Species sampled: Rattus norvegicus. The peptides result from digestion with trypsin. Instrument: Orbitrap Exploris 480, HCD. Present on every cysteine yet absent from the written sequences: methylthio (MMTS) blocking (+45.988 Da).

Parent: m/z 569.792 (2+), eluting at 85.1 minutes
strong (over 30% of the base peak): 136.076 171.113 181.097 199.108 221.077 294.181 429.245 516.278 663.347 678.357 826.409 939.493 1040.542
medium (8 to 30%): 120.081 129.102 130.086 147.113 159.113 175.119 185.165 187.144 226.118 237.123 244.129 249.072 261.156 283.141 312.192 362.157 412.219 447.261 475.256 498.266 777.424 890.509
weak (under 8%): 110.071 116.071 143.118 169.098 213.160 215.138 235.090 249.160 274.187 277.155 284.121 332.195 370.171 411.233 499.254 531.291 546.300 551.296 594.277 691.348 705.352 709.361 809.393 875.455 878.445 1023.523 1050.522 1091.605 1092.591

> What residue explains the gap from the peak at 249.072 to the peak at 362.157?
Measured gap 113.085 versus residue mass 113.084: a match to leucine or isoleucine (L/I).

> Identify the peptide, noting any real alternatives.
{"CVLVFEQVR": "firm"}

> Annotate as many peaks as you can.
120.081 [immonium F]; 175.119 [y1]; 221.077 [a2]; 249.072 [b2]; 274.187 [y2]; 362.157 [b3]; 531.291 [y4]; 678.357 [y5]; 777.424 [y6]; 890.509 [y7]

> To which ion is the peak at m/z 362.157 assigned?
The peak at m/z 362.157 belongs to b3, i.e. the first 3 residues (CVL), charge 1+.

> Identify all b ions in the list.
b2 and b3.

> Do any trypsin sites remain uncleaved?
There are none.

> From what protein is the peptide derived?
Sterol O-acyltransferase 2 (Soat2, Q7TQM4), residues 232 to 240; number of other genes with the same peptide: 1.